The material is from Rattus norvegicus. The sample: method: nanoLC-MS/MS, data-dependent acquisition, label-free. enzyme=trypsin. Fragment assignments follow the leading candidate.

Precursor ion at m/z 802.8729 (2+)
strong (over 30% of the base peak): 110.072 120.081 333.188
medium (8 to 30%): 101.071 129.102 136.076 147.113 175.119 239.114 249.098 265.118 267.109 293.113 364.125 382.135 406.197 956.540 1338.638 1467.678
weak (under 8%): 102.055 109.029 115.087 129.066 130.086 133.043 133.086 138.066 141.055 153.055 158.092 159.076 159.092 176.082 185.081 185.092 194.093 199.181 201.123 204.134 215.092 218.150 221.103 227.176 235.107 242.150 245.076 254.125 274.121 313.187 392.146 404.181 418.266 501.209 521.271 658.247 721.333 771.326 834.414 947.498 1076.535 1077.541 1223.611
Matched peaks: 175.119: y1, 333.188: y3, 721.333: y6, 834.414: y7, 947.498: y8, 1076.535: y9, 1223.611: y10, 1338.638: y11, 1467.678: y12, 267.109: b2, 382.135: b3, 658.247: b5, 771.326: b6, 158.092: y1-NH3, 249.098: b2-H2O, 364.125: b3-H2O, 239.114: a2, 159.076: internal-GT, 199.181: internal-LL-CO, 227.176: internal-LL, 245.076: internal-ED, 274.121: internal-LC[Carbamidomethyl], 392.146: internal-EDF, 102.055: imm. E, 110.072: imm. H, 120.081: imm. F, 133.043: imm. C(cam), 1077.541: y9 iso1
Call: HEDFELLC[Carbamidomethyl]LDGTR
Match probability: 99%
Modifications: carbamidomethylation on C8; Formula: C68H105N19O24S; Monoisotopic mass: 1603.7301 Da; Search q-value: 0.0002; Precursor neutral mass: 1603.731 Da; Order not fixed by the main ion series: C8-D10, G11-T12